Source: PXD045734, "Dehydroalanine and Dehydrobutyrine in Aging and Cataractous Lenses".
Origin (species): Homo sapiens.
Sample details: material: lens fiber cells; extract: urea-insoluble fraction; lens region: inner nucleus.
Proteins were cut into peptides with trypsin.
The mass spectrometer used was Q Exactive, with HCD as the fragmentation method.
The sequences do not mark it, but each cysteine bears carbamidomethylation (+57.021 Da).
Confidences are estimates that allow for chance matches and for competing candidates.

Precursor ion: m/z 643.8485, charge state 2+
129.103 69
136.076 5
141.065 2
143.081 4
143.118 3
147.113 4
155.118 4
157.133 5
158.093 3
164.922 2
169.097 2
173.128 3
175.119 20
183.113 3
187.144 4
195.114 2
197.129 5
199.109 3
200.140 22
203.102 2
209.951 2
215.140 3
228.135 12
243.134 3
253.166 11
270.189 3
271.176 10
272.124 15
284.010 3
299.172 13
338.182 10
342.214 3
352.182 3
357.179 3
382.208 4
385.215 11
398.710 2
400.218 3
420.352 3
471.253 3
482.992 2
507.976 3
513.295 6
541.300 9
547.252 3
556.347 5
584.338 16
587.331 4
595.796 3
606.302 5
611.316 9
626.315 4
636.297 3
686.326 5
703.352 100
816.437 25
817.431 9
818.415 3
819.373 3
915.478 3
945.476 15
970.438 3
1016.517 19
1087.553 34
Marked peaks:
| m/z | ion |
|---|---|
| 136.076 | immonium Y |
| 143.081 | int(AA) |
| 158.093 | y1-NH3 |
| 175.119 | y1 |
| 183.113 | b2-NH3 |
| 195.114 | int(PP) |
| 200.140 | b2 |
| 215.140 | int(EL-CO) |
| 243.134 | int(EL) |
| 253.166 | b3-H2O |
| 271.176 | b3 |
| 272.124 | int(AAE) |
| 338.182 | y2 |
| 342.214 | b4 |
| 352.182 | y6++ |
| 400.218 | int(KAAE) |
| 471.253 | b5 |
| 556.347 | a6 |
| 584.338 | b6 |
| 606.302 | y5 |
| 686.326 | y6-NH3 |
| 703.352 | y6 |
| 816.437 | y7 |
| 945.476 | y8 |
| 1016.517 | y9 |
| 1087.553 | y10 |
Proposed sequence: AKAAELPPGNYR - near certain
Chemical formula: C57H91N17O17
Calculated mass: 1285.6779 Da
Precursor mass error: +3.5 ppm
Backbone bonds with an ion: 8 of 11
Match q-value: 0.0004
Protein match: Beta-crystallin B1 (CRYBB1, P53674)
Protein's organism: Homo sapiens
Peptide ends: one end was not made by the enzyme
Residues whose order the peaks leave open: A1-K2, P8-N10